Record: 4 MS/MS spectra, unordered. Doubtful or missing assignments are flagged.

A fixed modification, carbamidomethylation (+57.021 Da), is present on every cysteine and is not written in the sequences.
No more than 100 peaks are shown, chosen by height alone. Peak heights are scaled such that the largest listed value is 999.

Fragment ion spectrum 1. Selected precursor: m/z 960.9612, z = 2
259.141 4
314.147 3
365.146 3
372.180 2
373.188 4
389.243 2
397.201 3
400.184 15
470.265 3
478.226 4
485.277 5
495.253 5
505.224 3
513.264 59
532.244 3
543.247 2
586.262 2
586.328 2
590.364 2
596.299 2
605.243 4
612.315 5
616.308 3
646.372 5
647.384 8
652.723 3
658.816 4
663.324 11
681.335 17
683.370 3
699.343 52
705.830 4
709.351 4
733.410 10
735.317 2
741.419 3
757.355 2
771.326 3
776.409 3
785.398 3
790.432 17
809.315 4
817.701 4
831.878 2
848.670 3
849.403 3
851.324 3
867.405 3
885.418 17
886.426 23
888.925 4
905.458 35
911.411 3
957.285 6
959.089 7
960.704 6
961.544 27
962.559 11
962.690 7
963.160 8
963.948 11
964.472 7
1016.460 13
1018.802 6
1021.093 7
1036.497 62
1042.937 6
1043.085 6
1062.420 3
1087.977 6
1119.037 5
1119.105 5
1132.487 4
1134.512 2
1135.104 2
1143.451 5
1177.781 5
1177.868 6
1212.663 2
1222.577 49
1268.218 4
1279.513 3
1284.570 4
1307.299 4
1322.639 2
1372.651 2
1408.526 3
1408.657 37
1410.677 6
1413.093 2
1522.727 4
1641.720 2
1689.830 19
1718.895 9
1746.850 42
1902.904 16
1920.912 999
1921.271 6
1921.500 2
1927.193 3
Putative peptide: SSGPALWWMN[+0.9840]GSGK[+72.0211]EIK (40%)
Peak assignments: 389.243 is y3, 400.184 is b5, 495.253 is b6-H2O, 513.264 is b6, 646.372 is y5, 681.335 is b7-H2O, 699.343 is b7, 733.410 is y6, 790.432 is y7, 867.405 is b8-H2O, 885.418 is b8, 905.458 is y8, 1016.460 is b9, 1036.497 is y9, 1222.577 is y10, 1408.657 is y11, 1689.830 is y14, 1746.850 is y15, 1920.912 is precursor

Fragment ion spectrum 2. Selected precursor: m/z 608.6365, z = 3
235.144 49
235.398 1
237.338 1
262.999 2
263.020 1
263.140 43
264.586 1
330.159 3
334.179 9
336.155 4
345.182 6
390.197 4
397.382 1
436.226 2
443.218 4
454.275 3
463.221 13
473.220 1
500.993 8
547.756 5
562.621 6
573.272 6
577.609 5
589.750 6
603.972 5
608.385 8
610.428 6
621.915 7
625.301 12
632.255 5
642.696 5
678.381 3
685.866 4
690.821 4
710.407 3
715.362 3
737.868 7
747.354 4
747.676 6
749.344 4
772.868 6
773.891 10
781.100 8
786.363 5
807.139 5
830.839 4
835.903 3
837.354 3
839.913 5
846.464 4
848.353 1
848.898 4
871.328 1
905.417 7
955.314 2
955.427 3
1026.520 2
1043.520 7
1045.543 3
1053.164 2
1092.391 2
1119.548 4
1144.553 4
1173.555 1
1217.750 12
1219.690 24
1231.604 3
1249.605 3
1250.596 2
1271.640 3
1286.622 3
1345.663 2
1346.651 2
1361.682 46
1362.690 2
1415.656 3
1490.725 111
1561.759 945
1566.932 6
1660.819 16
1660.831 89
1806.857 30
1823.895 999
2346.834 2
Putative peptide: YVAEIEKEK[+86.0368]EENEK (20%) / YVAEIEK[+86.0368]EKEENEK (15%)
Too few site-determining ions to place the modification firmly.
Peak assignments, taking the likeliest candidate: 235.144 is a2, 263.140 is b2, 334.179 is b3, 390.197 is y3, 443.218 is AEIE internal, 463.221 is b4, 772.868 is y12-NH3^2, 1119.548 is y8, 1361.682 is y10, 1362.690 is y10 isotope, 1490.725 is y11, 1561.759 is y12, 1660.831 is y13, 1823.895 is precursor

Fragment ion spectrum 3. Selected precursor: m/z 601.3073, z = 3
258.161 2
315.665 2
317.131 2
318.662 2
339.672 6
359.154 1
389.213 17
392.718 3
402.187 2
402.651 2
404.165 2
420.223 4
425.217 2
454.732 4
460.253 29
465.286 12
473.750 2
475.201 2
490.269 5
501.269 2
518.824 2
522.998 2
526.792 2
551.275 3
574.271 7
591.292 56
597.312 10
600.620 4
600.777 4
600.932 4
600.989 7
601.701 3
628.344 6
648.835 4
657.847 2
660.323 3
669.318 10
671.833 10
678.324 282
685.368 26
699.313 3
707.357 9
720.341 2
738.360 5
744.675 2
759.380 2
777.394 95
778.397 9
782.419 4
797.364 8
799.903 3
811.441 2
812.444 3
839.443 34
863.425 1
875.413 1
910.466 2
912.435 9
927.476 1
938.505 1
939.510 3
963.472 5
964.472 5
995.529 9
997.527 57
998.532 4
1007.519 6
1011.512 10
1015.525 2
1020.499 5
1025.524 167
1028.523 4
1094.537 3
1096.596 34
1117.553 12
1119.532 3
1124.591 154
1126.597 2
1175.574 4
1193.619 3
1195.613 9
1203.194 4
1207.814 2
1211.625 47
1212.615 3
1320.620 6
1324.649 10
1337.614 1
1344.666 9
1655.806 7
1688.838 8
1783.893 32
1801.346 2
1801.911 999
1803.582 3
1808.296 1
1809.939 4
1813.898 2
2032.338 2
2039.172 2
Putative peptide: LK[+86.0368]HYGPGWVSMANAGK (85%)
Molecular formula: C82H124N22O22S
Monoisotopic mass: 1800.8981 Da
Intensity explained: 90%
Peak assignments: 317.131 is MAN internal, 389.213 is y4, 420.223 is b7^2, 460.253 is y5, 465.286 is b3, 574.271 is y6-NH3, 591.292 is y6, 597.312 is b10-H2O^2, 628.344 is b4, 669.318 is y13^2, 671.833 is b11^2, 678.324 is y7, 685.368 is b5, 707.357 is b12^2, 759.380 is y8-H2O, 777.394 is y8, 778.397 is y8 isotope, 782.419 is b6, 839.443 is b7, 963.472 is y9, 964.472 is y9 isotope, 997.527 is a8, 998.532 is a8 isotope, 1007.519 is b8-H2O, 1020.499 is y10, 1025.524 is b8, 1096.596 is a9, 1117.553 is y11, 1124.591 is b9, 1193.619 is b10-H2O, 1211.625 is b10, 1324.649 is b11-H2O, 1655.806 is b15, 1688.838 is y15, 1801.911 is precursor

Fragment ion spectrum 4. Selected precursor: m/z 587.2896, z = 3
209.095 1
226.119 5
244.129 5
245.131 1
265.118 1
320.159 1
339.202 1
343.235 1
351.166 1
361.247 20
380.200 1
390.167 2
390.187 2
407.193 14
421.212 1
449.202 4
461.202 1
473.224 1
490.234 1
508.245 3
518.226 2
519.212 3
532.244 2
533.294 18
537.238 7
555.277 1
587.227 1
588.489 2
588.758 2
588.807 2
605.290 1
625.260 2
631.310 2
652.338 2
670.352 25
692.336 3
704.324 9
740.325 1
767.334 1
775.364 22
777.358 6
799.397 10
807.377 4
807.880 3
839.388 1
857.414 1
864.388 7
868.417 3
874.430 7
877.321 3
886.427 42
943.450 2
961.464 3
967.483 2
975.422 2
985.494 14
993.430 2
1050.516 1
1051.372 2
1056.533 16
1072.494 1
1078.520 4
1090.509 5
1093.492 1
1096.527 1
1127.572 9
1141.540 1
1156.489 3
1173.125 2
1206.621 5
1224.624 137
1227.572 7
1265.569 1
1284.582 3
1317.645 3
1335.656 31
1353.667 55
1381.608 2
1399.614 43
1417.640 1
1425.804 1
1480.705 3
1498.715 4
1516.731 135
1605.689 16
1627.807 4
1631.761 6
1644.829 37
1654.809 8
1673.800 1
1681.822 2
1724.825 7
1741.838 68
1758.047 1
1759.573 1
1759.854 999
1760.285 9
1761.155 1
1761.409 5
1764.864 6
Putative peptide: DKYEPAAVSEHGDK[+86.0368]K (90%)
Molecular formula: C76H118N20O28
Monoisotopic mass: 1758.8424 Da
Intensity explained: 89%
Peak assignments: 226.119 is b2-H2O, 244.129 is b2, 245.131 is b2 isotope, 339.202 is PAAV internal, 343.235 is y2-H2O, 361.247 is y2, 390.167 is b3-NH3, 407.193 is b3, 421.212 is KYE internal, 461.202 is YEPA internal, 518.226 is b4-H2O, 519.212 is b4-NH3, 533.294 is y4, 555.277 is PAAVSE internal, 652.338 is y5-H2O, 670.352 is y5, 704.324 is b6, 775.364 is b7, 799.397 is y6, 807.377 is b14^2, 807.880 is b14^2 isotope, 868.417 is y7-H2O, 874.430 is b8, 886.427 is y7, 943.450 is b9-H2O, 961.464 is b9, 967.483 is y8-H2O, 985.494 is y8, 1056.533 is y9, 1072.494 is b10-H2O, 1090.509 is b10, 1127.572 is y10, 1206.621 is y11-H2O, 1224.624 is y11, 1227.572 is b11, 1284.582 is b12, 1335.656 is y12-H2O, 1353.667 is y12, 1381.608 is b13-H2O, 1399.614 is b13, 1498.715 is y13-H2O, 1516.731 is y13, 1627.807 is y14-NH3, 1644.829 is y14, 1759.854 is precursor

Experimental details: Sample species: Mus musculus. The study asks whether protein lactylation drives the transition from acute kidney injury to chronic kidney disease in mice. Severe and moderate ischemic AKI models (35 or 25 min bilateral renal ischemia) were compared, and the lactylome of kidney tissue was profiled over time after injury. Digestion: trypsin. The measurements were made on timsTOF Pro. The peak lists were processed by MaxQuant, which moves fragments of known charge to their 1+ m/z.